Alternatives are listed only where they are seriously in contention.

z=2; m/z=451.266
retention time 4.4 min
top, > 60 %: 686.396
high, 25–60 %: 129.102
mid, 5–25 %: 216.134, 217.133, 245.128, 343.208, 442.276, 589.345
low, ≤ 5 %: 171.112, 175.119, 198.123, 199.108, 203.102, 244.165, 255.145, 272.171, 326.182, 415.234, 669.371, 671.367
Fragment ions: {"y1": 175.119, "y2": 272.171, "y3": 343.208, "y4": 442.276, "y5": 589.345, "y6": 686.396, "b2": 216.134, "y2-17": 255.145, "y3-17": 326.182, "y6-17": 669.371, "b2-18": 198.123, "b2-17": 199.108, "VA internal": 171.112, "PF-28 internal": 217.133, "PF internal": 245.128, "PFVA internal": 415.234}
Likeliest peptide: SKPFVAPR
Probability correct: 99%
Could also be: none
PTMs: none
Chemical formula: C42H68N12O10
Cleavages seen: 6 of 7
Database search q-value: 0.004
Order not fixed by the main ion series: S1-K2

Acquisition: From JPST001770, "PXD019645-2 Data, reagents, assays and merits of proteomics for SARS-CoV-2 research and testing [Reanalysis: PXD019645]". The protein sample was treated with trypsin for digestion. Source instrument: Orbitrap Fusion Lumos.